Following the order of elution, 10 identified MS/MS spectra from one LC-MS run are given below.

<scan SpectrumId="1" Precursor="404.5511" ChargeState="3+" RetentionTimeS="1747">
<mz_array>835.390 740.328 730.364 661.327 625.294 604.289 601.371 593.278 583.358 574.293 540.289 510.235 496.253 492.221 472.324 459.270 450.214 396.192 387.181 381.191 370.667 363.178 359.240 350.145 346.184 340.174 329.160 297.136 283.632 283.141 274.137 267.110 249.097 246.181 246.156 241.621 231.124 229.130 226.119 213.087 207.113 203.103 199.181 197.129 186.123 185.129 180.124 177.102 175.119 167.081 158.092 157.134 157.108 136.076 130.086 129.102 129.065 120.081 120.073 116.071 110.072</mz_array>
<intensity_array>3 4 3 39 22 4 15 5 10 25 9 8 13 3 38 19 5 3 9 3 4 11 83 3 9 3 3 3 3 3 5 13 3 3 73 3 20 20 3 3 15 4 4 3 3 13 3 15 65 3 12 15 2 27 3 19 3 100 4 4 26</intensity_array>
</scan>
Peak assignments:
- y1, 175.119
- y2, 246.156
- y3, 359.240
- y3^2, 180.124
- y4, 472.324
- y5, 601.371
- b3, 381.191
- b4, 510.235
- b6, 740.328
- b6^2, 370.667
- y1-18, 157.108
- y1-17, 158.092
- y2-17, 229.130
- y5-18, 583.358
- y9-17^2, 540.289
- b2-18, 226.119
- b3-18, 363.178
- b4-18, 492.221
- b5-18, 593.278
- b5-18^2, 297.136
- b7-18, 835.390
- int. IA-28, 157.134
- int. IA, 185.129
- int. HE-18, 249.097
- int. HE, 267.110
- int. KHET, 496.253
- H immonium, 110.072
Matches:
1. DKHETELIAR - firm, 99%

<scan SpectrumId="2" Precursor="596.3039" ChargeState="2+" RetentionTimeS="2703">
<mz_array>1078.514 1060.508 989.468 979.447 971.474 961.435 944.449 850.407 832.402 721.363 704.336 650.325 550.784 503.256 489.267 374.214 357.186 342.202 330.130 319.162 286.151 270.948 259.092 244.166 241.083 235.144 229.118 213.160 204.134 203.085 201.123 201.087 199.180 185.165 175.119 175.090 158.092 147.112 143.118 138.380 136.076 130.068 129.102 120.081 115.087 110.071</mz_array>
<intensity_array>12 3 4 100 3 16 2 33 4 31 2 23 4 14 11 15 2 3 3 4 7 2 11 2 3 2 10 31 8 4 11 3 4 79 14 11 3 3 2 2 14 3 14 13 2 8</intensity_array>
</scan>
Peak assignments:
- y1, 175.119
- y3, 374.214
- y4, 503.256
- y5, 650.325
- y6, 721.363
- y7, 850.407
- y8, 979.447
- y9, 1078.514
- b2, 213.160
- b3, 342.202
- y1-17, 158.092
- y2-17, 286.151
- y3-17, 357.186
- y6-17, 704.336
- y7-18, 832.402
- y8-18, 961.435
- y9-18, 1060.508
- a2, 185.165
- int. EA, 201.087
- int. VE-28, 201.123
- int. VE, 229.118
- int. EE-18, 241.083
- int. EE, 259.092
- int. EEA, 330.130
- F immonium, 120.081
Matches:
1. IVEEAFEAQR - firm, 99%

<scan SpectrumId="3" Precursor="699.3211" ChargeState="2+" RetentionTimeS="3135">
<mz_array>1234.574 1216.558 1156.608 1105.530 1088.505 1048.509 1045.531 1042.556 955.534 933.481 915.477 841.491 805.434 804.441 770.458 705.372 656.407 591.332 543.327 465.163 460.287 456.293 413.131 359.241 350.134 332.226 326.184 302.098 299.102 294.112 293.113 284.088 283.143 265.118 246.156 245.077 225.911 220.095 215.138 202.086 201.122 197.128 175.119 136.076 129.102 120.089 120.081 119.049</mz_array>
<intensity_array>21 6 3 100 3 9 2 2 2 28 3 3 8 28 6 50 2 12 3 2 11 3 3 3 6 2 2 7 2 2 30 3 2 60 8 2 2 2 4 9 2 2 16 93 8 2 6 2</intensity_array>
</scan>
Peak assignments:
- y1, 175.119
- y2, 246.156
- y3, 359.241
- y4, 460.287
- y5, 591.332
- y6, 705.372
- y7, 804.441
- y8, 933.481
- y9, 1048.509
- y10, 1105.530
- y11, 1234.574
- b2, 293.113
- b3, 350.134
- b4, 465.163
- y8-18, 915.477
- y10-17, 1088.505
- y11-18, 1216.558
- a2, 265.118
- int. TL-18, 197.128
- int. TL, 215.138
- int. DE, 245.077
- int. EGD-18, 284.088
- int. EGD, 302.098
- Y immonium, 136.076
Matches:
1. YEGDEVNMTLAR - firm, 99%

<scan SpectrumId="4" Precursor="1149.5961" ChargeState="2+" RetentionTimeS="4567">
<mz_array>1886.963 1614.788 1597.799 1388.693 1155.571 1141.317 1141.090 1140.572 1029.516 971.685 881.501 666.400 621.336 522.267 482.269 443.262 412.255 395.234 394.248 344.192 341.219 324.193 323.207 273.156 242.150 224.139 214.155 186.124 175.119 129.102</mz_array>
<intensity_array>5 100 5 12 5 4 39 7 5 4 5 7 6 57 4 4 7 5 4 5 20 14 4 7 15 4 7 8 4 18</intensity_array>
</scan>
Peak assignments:
- y1, 175.119
- y4, 522.267
- y5, 621.336
- y7, 881.501
- y12, 1388.693
- y14, 1614.788
- y17, 1886.963
- b2, 242.150
- b3, 341.219
- b4, 412.255
- b2-18, 224.139
- b3-18, 323.207
- b3-17, 324.193
- b4-18, 394.248
- b4-17, 395.234
- b5-17, 482.269
- b7-18, 666.400
- a2, 214.155
- p-18^2, 1140.572
- p-17^2, 1141.090
- int. GK, 186.124
- int. SGK, 273.156
- int. ASGK, 344.192
Matches:
1. QLVASGKPESFSGEFLVPSYR - good, 90%

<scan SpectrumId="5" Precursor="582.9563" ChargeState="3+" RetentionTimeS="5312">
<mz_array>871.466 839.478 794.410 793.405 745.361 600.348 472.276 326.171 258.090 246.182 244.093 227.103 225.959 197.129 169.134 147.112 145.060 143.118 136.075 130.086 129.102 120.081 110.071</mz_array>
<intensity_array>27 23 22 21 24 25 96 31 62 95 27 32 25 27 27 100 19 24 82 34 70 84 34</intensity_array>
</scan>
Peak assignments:
- y1, 147.112
- y2, 246.182
- y4, 472.276
- y7, 871.466
- b2, 145.060
- b7, 745.361
- y1-18, 129.102
- y1-17, 130.086
- int. VP-28, 169.134
- int. VP, 197.129
- int. PE, 227.103
- int. EN, 244.093
- int. VPE, 326.171
- H immonium, 110.071
- Y immonium, 136.075
Matches:
1. SGIENMLMHYVPEVK - good, 90%

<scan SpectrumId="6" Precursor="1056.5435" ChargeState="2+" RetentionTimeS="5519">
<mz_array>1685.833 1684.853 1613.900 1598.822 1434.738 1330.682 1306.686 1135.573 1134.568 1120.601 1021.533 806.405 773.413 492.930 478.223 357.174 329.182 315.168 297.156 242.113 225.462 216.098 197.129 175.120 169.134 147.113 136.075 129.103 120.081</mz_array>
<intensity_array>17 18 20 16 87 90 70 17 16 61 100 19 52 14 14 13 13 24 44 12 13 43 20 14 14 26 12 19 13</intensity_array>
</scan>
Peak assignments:
- y1, 147.113
- y7, 773.413
- y9, 1021.533
- y10, 1120.601
- y11, 1306.686
- y13, 1434.738
- b3, 315.168
- b8, 806.405
- y1-18, 129.103
- b3-18, 297.156
- int. SQ, 216.098
- int. SQL, 329.182
- F immonium, 120.081
- Y immonium, 136.075
Matches:
1. VSQLSYGAWVTFGNQLDVK - good, 90%

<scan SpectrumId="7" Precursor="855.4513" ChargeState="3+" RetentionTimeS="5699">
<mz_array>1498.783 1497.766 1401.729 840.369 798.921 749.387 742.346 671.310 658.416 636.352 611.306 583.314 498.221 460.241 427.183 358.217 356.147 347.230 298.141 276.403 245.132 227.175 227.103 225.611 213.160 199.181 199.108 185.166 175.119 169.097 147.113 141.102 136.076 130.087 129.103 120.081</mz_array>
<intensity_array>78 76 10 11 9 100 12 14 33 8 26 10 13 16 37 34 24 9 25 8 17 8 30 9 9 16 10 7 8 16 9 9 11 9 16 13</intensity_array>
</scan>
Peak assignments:
- y1, 147.113
- y3, 347.230
- y6, 658.416
- y13, 1497.766
- y13^2, 749.387
- y14^2, 798.921
- b2, 169.097
- b3, 298.141
- b4, 427.183
- b5, 498.221
- b6, 611.306
- b7, 742.346
- y1-18, 129.103
- y1-17, 130.087
- a2, 141.102
- a6, 583.314
- int. LV-28, 185.166
- int. PT, 199.108
- int. IL-28, 199.181
- int. LV, 213.160
- int. PE, 227.103
- int. IL, 227.175
- int. LM, 245.132
- int. PEE, 356.147
- int. LMI, 358.217
- int. PEEALM, 671.310
- Y immonium, 136.076
Matches:
1. APEEALMILVPEAYQNHPTLSIK - firm, 99%

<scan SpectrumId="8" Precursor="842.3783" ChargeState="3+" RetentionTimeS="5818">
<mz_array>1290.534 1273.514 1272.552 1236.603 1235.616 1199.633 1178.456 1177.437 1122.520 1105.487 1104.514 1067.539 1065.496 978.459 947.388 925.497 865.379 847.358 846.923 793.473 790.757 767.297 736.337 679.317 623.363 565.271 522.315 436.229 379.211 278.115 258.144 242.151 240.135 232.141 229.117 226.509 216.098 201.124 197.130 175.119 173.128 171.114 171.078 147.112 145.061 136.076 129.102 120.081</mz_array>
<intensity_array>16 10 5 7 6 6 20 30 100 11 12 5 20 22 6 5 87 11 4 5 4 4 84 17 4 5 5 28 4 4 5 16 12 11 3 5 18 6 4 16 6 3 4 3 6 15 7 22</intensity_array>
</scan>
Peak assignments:
- y1, 175.119
- y2, 232.141
- y3, 379.211
- y4, 436.229
- y5, 565.271
- y6, 679.317
- y7, 736.337
- y8, 865.379
- y9, 978.459
- y10, 1065.496
- y11, 1122.520
- y12, 1235.616
- b2, 145.061
- b3, 216.098
- b9, 947.388
- b11, 1177.437
- b12, 1290.534
- y8-18, 847.358
- y11-18, 1104.514
- y11-17, 1105.487
- b8-17, 767.297
- b12-17, 1273.514
- int. IG, 171.114
- int. SL-28, 173.128
- int. SL, 201.124
- int. DL, 229.117
- int. IGS-18, 240.135
- int. IGS, 258.144
- int. YN, 278.115
- F immonium, 120.081
- Y immonium, 136.076
Matches:
1. SGAFGSYNYDDLIGSLEGNEGFGR - firm, 99%
Likely co-fragmented peptide: GALIANPNC(cam)STIIC(cam)LMAVTPLHR, charge 3, m/z 841.44; its peaks: b3 242.151, y4 522.315, y5 623.363, y7 793.473

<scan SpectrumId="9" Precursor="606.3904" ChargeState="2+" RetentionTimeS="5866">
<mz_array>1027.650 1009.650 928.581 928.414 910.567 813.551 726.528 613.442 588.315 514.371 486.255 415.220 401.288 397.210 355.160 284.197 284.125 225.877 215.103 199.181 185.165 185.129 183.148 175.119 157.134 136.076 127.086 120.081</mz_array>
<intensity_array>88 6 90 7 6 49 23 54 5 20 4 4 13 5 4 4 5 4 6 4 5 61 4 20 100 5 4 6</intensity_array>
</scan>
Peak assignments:
- y1, 175.119
- y3, 401.288
- y4, 514.371
- y5, 613.442
- y6, 726.528
- y7, 813.551
- y8, 928.581
- y9, 1027.650
- b2, 185.129
- b3, 284.197
- b5, 486.255
- y8-18, 910.567
- y9-18, 1009.650
- a2, 157.134
- int. VD, 215.103
- int. IVDS, 415.220
Matches:
1. AIVDSIVILIR - firm, 99%

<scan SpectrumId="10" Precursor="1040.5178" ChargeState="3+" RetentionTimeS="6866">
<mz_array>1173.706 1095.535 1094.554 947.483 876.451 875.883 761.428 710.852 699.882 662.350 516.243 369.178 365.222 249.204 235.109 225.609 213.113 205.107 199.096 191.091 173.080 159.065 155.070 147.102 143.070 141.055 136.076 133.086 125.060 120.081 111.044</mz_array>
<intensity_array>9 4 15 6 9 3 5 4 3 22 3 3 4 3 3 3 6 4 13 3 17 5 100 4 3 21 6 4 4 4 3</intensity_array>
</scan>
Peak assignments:
- y3, 365.222
- y6, 662.350
- y7, 761.428
- y8, 876.451
- y9, 947.483
- y10, 1094.554
- b2, 235.109
- b5-18, 516.243
- int. PAEA, 369.178
- F immonium, 120.081
- Y immonium, 136.076
Matches:
1. AYADLESSLSGLNVLVETYFADVPAEAFK - good, 90%

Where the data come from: Organism: Solanum lycopersicum. Sample details: strain: Micro-Tom; material: stamens from 10 mm floral buds. enzyme=trypsin. MS/MS acquired on Q Exactive.